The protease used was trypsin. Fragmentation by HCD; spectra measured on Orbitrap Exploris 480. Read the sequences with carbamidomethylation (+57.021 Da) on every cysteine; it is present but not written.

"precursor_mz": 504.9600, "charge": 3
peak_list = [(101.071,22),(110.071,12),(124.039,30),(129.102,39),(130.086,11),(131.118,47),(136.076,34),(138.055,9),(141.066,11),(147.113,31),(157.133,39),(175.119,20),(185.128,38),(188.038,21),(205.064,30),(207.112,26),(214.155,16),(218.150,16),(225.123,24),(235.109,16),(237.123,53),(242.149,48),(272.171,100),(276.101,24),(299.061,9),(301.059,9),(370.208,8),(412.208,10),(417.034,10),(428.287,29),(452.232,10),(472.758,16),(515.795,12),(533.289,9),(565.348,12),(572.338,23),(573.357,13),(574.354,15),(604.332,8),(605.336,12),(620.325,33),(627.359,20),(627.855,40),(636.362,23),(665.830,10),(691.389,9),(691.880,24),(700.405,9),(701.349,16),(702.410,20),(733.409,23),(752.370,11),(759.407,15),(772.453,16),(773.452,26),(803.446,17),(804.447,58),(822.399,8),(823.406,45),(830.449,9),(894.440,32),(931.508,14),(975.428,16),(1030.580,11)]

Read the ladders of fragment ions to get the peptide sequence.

Neutral precursor mass: 1511.858 Da, from m/z 504.9600 at charge 3+.

y series (read from the C-terminus; start 19.018, water plus a proton):
y1 147.113: +128.095 = K
y2 218.150: +71.037 = A
y4 428.287: +210.137 = a mass that would fit L/I + P
y5 565.348: +137.061 = H
y6 702.410: +137.062 = H
y7 803.446: +101.036 = T
y8 931.508: +128.062 = Q
y9 1030.580: +99.072 = V
Delta (MH+ - last y): 482.29 = a gap, not read here

b ions, from the N-terminus, starting at a proton (1.007):
b2 242.149: +241.142 = a mass that would fit L/I + Q
b3 370.208: +128.059 = Q

Given the precursor mass, the b ion at 370.208 and the y ion at 1030.580 break bonds that are 113.08 apart: L/I

From these steps alone: [gap 241.142]QLVQTHH[gap 210.137]AK. L = Leu or Ile.

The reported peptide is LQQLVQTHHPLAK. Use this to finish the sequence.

LQ accounts for the 241.142 gap (calc. 241.143).
PL accounts for the 210.137 gap (calc. 210.137).
Whole peptide: calculated 1511.857 Da, measured 1511.858.

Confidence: 0.99
Peak labels: 101.07 is immonium Q | 110.07 is immonium H | 129.10 is y1-H2O | 130.09 is y1-NH3 | 147.11 is y1 | 214.16 is a2 | 218.15 is y2 | 225.12 is b2-NH3 | 242.15 is b2 | 370.21 is b3 | 428.29 is y4 | 515.80 is y9++ | 565.35 is y5 | 572.34 is y10++ | 627.36 is y11-H2O++ | 627.86 is y11-NH3++ | 636.36 is y11++ | 691.39 is y12-H2O++ | 691.88 is y12-NH3++ | 700.41 is y12++ | 702.41 is y6 | 803.45 is y7 | 931.51 is y8 | 1030.58 is y9